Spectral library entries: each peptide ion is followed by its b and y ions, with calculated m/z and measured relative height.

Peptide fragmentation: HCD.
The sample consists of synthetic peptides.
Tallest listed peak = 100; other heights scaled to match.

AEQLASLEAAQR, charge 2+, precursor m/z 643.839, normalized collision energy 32
{175.119, 11}(y1+) {201.087, 30}(b2+) {303.178, 6}(y2+) {329.146, 65}(b3+) {344.193, 1}(y6++)
{374.215, 11}(y3+) {387.709, 1}(y7++) {423.227, 1}(y8++) {442.230, 14}(b4+) {445.252, 30}(y4+)
{513.267, 6}(b5+) {543.799, 1}(y10++) {574.294, 36}(y5+) {600.299, 2}(b6+) {608.320, 1}(y11++)
{687.378, 27}(y6+) {713.383, 1}(b7+) {774.410, 90}(y7+) {842.425, 1}(b8+) {845.448, 100}(y8+)
{913.463, 1}(b9+) {958.532, 38}(y9+) {1086.590, 8}(y10+)

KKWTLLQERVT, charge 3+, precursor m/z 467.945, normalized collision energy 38
{120.066, 13}(y1+) {129.102, 27}(b2++) {219.134, 3}(y2+) {257.197, 15}(b2+) {272.666, 1}(b4++)
{316.672, 1}(y5++) {329.208, 3}(b5++) {373.214, 1}(y6++) {375.235, 23}(y3+) {385.750, 1}(b6++)
{443.277, 7}(b3+) {504.278, 53}(y4+) {544.324, 8}(b4+) {592.351, 1}(b9++) {632.336, 100}(y5+)
{657.408, 17}(b5+) {745.420, 34}(y6+) {770.492, 2}(b6+) {858.504, 3}(y7+) {959.552, 1}(y8+)
{1145.631, 1}(y9+)

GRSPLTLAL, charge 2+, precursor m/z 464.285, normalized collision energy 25
{132.102, 48}(y1+) {203.139, 51}(y2+) {306.677, 4}(b6++) {316.223, 5}(y3+) {363.219, 34}(b7++)
{398.737, 36}(b8++) {435.774, 37}(y8++) {511.299, 8}(b5+) {612.346, 39}(b6+) {725.430, 100}(b7+)
{796.468, 45}(b8+)

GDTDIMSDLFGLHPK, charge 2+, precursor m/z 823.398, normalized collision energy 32
{147.113, 9}(y1+) {173.056, 16}(b2+) {244.166, 34}(y2+) {274.103, 14}(b3+) {381.224, 37}(y3+)
{389.130, 61}(b4+) {494.309, 4}(y4+) {502.214, 31}(b5+) {551.330, 26}(y5+) {629.337, 4}(y11++)
{633.255, 8}(b6+) {698.398, 30}(y6+) {737.374, 4}(y13++) {811.482, 23}(y7+) {926.509, 23}(y8+)
{948.398, 4}(b9+) {1013.541, 80}(y9+) {1144.582, 100}(y10+) {1257.666, 14}(y11+) {1372.693, 8}(y12+)
{1402.631, 6}(b13+)

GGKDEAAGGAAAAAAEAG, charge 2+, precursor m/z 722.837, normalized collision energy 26
{147.076, 23}(y2+) {243.145, 5}(b3+) {276.119, 24}(y3+) {347.156, 17}(y4+) {358.172, 6}(b4+)
{407.688, 4}(b10++) {418.193, 13}(y5+) {443.207, 19}(b11++) {478.725, 55}(b12++) {487.215, 13}(b5+)
{489.230, 11}(y6+) {514.244, 98}(b13++) {549.762, 100}(b14++) {558.252, 31}(b6+) {560.267, 7}(y7+)
{585.281, 48}(b15++) {629.289, 43}(b7+) {631.305, 5}(y8+) {649.802, 70}(b16++) {685.321, 20}(b17++)
{686.310, 11}(b8+) {694.326, 1}(y17++) {702.342, 1}(y9+) {743.332, 9}(b9+) {814.369, 21}(b10+)
{816.385, 4}(y11+) {885.406, 24}(b11+) {887.422, 3}(y12+) {956.443, 29}(b12+) {958.459, 1}(y13+)
{1027.480, 37}(b13+) {1098.517, 39}(b14+) {1169.555, 32}(b15+) {1298.597, 7}(b16+)